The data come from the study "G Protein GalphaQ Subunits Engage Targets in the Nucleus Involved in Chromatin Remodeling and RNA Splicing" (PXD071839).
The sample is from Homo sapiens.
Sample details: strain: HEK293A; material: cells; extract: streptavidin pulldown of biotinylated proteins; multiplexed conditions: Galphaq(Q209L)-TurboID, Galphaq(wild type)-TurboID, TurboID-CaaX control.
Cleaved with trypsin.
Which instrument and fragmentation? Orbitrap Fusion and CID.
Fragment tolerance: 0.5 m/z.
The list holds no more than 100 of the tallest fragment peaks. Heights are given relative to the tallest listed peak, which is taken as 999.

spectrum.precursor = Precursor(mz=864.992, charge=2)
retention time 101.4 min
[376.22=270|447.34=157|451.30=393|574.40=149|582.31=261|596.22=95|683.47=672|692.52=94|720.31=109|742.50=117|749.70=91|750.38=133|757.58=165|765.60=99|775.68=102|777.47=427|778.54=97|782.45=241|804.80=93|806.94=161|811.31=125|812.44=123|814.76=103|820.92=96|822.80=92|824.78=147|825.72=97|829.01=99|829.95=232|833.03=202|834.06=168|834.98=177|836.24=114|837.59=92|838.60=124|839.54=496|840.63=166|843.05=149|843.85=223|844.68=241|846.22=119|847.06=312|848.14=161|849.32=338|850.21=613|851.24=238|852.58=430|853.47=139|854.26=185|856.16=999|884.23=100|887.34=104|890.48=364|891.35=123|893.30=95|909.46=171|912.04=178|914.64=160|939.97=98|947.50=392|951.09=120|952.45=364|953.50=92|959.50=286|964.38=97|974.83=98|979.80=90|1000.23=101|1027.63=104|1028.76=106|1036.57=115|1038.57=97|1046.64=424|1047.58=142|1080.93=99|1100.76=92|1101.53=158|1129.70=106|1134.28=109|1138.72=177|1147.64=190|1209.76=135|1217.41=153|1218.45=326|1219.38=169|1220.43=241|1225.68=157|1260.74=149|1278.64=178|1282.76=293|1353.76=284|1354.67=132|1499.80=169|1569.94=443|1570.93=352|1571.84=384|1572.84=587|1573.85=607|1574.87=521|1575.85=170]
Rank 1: (tmtpro)-AAGSGELGVTMK(tmtpro)
ID confidence: very high, 99%
Calculated mass: 1727.9737 Da
Bond coverage: 10 of 11
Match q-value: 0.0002
From protein: Filamin-B (FLNB, O75369)
Protein positions: 481-492
Protein's organism: Homo sapiens
Observed mass: 1727.969 Da
Ions assigned: 856.16 = prec-H2O^2, 683.47 = y3, 839.54 = y5, 777.47 = b6, 1046.64 = b9, 451.30 = y1, 947.50 = b8, 890.48 = b7, 952.45 = y6, 1282.76 = y10, 1353.76 = y11, 376.22 = b1, 582.31 = y2, 782.45 = y4, 1147.64 = b10, 1278.64 = b11, 1138.72 = y8, 840.63 = y5 13C, 447.34 = b2, 1225.68 = y9, 1260.74 = b11-H2O, 1047.58 = b9 13C, 1354.67 = y11 13C, 891.35 = b7 13C, 1129.70 = b10-H2O, 778.54 = b6 13C, 953.50 = y6 13C